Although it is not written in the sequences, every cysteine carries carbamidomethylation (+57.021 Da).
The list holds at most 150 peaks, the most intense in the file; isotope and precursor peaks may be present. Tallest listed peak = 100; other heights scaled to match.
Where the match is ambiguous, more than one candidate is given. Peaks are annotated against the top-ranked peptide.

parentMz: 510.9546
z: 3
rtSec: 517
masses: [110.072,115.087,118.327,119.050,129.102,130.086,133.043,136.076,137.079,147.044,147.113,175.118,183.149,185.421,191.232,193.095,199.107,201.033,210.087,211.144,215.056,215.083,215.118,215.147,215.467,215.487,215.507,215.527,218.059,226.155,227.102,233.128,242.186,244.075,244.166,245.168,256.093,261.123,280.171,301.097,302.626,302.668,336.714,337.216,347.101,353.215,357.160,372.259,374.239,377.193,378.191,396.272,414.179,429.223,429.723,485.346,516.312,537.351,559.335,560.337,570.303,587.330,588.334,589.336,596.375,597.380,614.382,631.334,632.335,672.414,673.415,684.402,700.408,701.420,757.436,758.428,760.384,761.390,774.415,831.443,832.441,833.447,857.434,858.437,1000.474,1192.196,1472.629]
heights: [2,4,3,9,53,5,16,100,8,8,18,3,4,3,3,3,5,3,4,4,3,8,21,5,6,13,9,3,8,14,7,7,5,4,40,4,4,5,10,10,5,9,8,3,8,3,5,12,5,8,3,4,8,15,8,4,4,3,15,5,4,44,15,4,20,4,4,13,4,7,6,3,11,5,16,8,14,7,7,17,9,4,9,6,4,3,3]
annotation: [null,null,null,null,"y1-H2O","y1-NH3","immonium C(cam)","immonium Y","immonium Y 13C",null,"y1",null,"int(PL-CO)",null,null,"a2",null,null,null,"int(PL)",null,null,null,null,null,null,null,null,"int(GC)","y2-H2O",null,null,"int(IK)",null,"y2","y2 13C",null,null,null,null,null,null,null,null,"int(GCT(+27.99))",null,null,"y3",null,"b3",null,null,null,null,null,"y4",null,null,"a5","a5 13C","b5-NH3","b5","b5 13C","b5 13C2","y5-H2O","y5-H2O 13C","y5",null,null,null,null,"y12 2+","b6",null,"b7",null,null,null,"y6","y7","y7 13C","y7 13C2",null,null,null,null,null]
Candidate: YGRPLLGCT(+27.99)IKPK, probability 0.90
Mods: formylation on T9 | Formula: C69H115N19O18S | Theoretical neutral mass: 1529.8388 Da | Precursor error: +2.1 ppm | Backbone bonds with an ion: 10 of 12 | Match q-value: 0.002 | Observed mass: 1529.842 Da | Stretches of unproven order: G2-R3, P4-L5

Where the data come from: Species of origin: Brachypodium distachyon. Sample conditions: material: leaf; health: healthy; extract: co-immunoprecipitation eluate, in-gel trypsin digest. Enzyme used for proteolysis: trypsin. The instrument was Q Exactive HF, and the fragmentation method was HCD.